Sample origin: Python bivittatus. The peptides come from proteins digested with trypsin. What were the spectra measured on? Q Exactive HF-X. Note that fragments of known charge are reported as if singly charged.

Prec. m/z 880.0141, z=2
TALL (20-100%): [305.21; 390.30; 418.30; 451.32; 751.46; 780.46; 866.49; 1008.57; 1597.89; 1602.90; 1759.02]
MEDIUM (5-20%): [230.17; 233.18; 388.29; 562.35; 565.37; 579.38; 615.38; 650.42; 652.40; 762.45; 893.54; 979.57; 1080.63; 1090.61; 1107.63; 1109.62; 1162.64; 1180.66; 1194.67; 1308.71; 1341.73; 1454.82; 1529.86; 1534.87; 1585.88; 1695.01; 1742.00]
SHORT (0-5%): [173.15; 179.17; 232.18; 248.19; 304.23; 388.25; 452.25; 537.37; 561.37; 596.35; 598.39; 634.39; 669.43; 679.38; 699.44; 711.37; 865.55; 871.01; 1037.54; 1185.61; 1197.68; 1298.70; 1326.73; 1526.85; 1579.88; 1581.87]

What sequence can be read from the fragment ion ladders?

Neutral precursor mass: 1758.014 Da, from m/z 880.0141 at charge 2+.

From the C-terminus, the y series, with water plus one proton (19.018) as its origin:
y1 451.32: +432.30 = K(+304.21)
y2 579.38: +128.06 = Q
y3 650.42: +71.04 = A
y4 751.46: +101.04 = T
y5 866.49: +115.03 = D
y6 979.57: +113.08 = L/I
y7 1107.63: +128.06 = Q
y8 1194.67: +87.04 = S
y9 1341.73: +147.06 = F
How far from the last y ion to MH+? 417.29 = L/I with the terminal +304.21

b ladder, starting at 1.007 for a proton, read from the N-terminus:
b1 418.30: +417.29 = L/I with the terminal +304.21
b2 565.37: +147.07 = F
b3 652.40: +87.03 = S
b4 780.46: +128.06 = Q
b5 893.54: +113.08 = L/I
b6 1008.57: +115.03 = D
b7 1109.62: +101.05 = T
b8 1180.66: +71.04 = A
b9 1308.71: +128.05 = Q
What is left from the last b ion to MH+ less water: 432.30 = K(+304.21)

The matched peptide reads [TMTpro]-IFSQIDTAQK[TMTpro] and has a calculated mass of 1758.017 Da. Telling L from I takes more than these masses.

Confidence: confident, 99%
Identified fragments:
ion	m/z
cleaved tag	305.21
a1	390.30
b1	418.30
y1	451.32
a2	537.37
y2-H2O	561.37
y2-NH3	562.35
b2	565.37
y2	579.38
b3-H2O	634.39
y3	650.42
b3	652.40
y4	751.46
b4-H2O	762.45
b4	780.46
a5	865.55
y5	866.49
parent-H2O^2	871.01
b5	893.54
y6	979.57
b6	1008.57
y7-NH3	1090.61
y7	1107.63
b7	1109.62
b8-H2O	1162.64
b8	1180.66
y8	1194.67
b9	1308.71
y9	1341.73
parent	1759.02